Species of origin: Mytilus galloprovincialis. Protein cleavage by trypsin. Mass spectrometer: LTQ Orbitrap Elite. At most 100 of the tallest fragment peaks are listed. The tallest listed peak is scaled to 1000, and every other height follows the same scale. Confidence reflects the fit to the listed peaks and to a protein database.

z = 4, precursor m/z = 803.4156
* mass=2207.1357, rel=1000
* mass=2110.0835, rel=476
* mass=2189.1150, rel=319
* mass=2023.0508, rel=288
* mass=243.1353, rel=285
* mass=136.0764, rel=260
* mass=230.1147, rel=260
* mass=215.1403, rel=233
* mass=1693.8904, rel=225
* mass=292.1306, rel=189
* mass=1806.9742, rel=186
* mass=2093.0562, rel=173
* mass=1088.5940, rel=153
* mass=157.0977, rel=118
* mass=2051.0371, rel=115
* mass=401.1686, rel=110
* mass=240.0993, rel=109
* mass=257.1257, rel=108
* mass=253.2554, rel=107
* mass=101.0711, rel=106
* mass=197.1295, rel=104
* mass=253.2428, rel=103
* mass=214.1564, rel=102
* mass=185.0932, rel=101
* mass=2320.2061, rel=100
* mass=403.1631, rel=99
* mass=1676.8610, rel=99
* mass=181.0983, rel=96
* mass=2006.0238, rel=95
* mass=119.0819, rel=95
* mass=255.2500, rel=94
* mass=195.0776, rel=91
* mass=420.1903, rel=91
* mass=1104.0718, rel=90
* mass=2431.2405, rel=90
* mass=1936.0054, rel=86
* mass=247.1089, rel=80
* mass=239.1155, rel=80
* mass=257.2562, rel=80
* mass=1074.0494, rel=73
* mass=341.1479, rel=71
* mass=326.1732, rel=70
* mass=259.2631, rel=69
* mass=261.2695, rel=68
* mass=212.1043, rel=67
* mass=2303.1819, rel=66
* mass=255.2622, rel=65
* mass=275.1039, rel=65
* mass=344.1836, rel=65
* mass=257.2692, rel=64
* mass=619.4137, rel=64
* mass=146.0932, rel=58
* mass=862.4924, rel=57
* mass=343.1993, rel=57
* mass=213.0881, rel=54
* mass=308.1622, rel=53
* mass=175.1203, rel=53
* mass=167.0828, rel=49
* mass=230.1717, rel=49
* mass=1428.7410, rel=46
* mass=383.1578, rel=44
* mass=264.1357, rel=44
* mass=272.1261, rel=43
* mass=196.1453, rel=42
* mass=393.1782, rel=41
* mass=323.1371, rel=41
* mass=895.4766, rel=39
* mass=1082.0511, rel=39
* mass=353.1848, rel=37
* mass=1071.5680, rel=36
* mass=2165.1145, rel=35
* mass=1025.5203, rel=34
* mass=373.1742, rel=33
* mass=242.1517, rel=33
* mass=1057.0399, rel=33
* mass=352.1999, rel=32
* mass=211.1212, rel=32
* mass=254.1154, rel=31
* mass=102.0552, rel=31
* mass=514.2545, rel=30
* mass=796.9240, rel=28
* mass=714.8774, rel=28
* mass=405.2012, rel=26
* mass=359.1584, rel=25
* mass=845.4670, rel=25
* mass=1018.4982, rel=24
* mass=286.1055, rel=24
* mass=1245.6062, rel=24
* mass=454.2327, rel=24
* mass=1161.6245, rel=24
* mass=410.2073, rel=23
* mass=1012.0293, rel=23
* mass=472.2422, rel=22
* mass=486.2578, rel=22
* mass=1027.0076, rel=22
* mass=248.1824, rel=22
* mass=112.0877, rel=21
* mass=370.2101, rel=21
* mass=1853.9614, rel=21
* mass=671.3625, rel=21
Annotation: 175.1203 -> y1, 619.4137 -> y3, 862.4924 -> y5, 1088.5940 -> y7, 796.9240 -> y11²⁺, 1693.8904 -> y12, 1806.9742 -> y13, 1936.0054 -> y14, 2023.0508 -> y15, 1012.0293 -> y15²⁺, 2110.0835 -> y16, 2207.1357 -> y17, 1104.0718 -> y17²⁺, 2320.2061 -> y18, 243.1353 -> b2, 344.1836 -> b3, 472.2422 -> b4, 845.4670 -> y5-NH3, 1071.5680 -> y7-NH3, 671.3625 -> y9-NH3²⁺, 1428.7410 -> y10-NH3, 714.8774 -> y10-NH3²⁺, 1676.8610 -> y12-NH3, 895.4766 -> y13-NH3²⁺, 2006.0238 -> y15-NH3, 2093.0562 -> y16-NH3, 2189.1150 -> y17-H2O, 2303.1819 -> y18-NH3, 2431.2405 -> y19-NH3, 326.1732 -> b3-H2O, 454.2327 -> b4-H2O, 215.1403 -> a2, 157.0977 -> internal PS-CO, 167.0828 -> internal PS-H2O, 185.0932 -> internal PS, 212.1043 -> internal TQ-H2O, 214.1564 -> internal QL-CO, 230.1147 -> internal TQ, 242.1517 -> internal QL, 254.1154 -> internal PSS-H2O, 257.1257 -> internal QQ, 264.1357 -> internal QY-CO, 272.1261 -> internal PSS, 292.1306 -> internal QY, 323.1371 -> internal PEN-H2O, 341.1479 -> internal PEN, 359.1584 -> internal ETQ, 370.2101 -> internal QQL, 393.1782 -> internal TQY, 401.1686 -> internal PSSE, 420.1903 -> internal QYQ, 514.2545 -> internal PSSEI, 101.0711 -> Q immonium, 102.0552 -> E immonium, 112.0877 -> R-NH3 immonium, 136.0764 -> Y immonium, 230.1717 -> tag ion
Assignment: LETQYQQLPSSEITFSNRPENEK(+229.16)SR - firm
Calculated mass: 3209.6156 Da | Bonds covered: 15 of 24 | Protein match: Vitellinogen open beta-sheet domain-containing protein (MGAL_10B011716, A0A8B6HL13) | Protein positions: 1271-1295 | Taxon: Mytilus galloprovincialis | Precursor neutral mass: 3209.633 Da | Order not shown by the fragments: L1-E2, Y5-Q7, F15-R18, P19-E20, N21-E22, K23-S24